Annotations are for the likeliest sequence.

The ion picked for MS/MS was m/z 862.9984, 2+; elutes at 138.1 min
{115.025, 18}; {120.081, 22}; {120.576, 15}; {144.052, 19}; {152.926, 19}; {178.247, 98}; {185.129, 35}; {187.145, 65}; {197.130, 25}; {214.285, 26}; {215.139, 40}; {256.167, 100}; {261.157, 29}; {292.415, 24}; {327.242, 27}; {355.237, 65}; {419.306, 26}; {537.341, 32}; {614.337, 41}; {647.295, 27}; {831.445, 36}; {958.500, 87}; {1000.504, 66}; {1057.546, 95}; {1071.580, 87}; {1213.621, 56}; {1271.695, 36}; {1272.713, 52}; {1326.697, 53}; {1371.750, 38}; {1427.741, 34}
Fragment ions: {"b2+": 185.129, "b3+": 256.167, "y3+": 261.157, "a4+": 327.242, "b4+": 355.237, "b6-H2O+": 537.341, "y10+": 958.500, "y11+": 1071.580, "y13+": 1271.695}
Leading candidate: ALAVVTVIGADNLNLGGK [90%]
Modified residues: none; Formula: C76H133N21O24; Theoretical neutral mass: 1723.9832 Da; Precursor mass error: -0.6 ppm; Backbone bonds with an ion: 7 of 17; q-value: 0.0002; Organism: Caenorhabditis elegans; Observed mass: 1723.982 Da; Order taken from the database: A1-L2, T6-V7, G9-L15, G16-K18

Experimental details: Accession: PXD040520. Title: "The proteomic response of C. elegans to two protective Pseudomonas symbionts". The biological material was derived from Caenorhabditis elegans. Conditions of this sample: material: whole body; genotype: wild type; treatment: Pseudomonas lurida MYb11; time: 12 h post L4 (young adult); medium: peptone-free medium plates. Digestion was done with trypsin. These are HCD spectra acquired on Orbitrap Fusion Lumos.